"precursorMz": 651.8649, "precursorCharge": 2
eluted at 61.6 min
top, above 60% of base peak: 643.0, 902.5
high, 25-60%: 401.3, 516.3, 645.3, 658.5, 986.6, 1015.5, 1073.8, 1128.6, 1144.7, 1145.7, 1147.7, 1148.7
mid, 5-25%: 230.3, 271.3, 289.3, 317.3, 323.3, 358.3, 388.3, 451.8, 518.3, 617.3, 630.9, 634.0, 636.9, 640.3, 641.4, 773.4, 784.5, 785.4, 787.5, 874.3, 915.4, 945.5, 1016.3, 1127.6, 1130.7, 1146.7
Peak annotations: 401.3 [y(3)+ +LLR]; 658.5 [y(5)+ +QE]; 787.5 [y(6)+ +E]; 915.4 [y(7)+ +Q]; 986.6 [y(8)+ +A]; 317.3 [b(1)+ +(tmt)-S]; 388.3 [b(2)+ +A]; 516.3 [b(3)+ +Q]; 645.3 [b(4)+ +E]; 773.4 [b(5)+ +Q]; 902.5 [b(6)+ +E]; 1015.5 [b(7)+ +L]; 1128.6 [b(8)+ +L]; 271.3 [y(2)-NH3+]; 289.3 [a(1)+]; 643.0 [precursor-H2O++]
ID: (tmt)-SAQEQELLR
Probability correct: 0.99
Alternative assignments: none
Monoisotopic mass: 1301.7142 Da
Share of listed intensity explained: 59%
Organism: Paratrimastix pyriformis
Order not shown by the fragments: none

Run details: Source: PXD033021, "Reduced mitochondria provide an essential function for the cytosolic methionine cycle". The sample derives from Paratrimastix pyriformis. The study maps the subcellular proteome of the free-living anaerobic flagellate Paratrimastix pyriformis, which has reduced mitochondria, using LOPIT. Differential centrifugation fractions were TMT-labelled, pooled into one multiplex and split into high-pH reversed-phase fractions, to assign proteins to organelles including those of one-carbon folate metabolism. Conditions of this sample: material: cells; tmt channels: differential centrifugation subcellular fractions (LOPIT). The protease used was trypsin. These are CID spectra acquired on Orbitrap Fusion. Fragment tolerance: 0.5 m/z.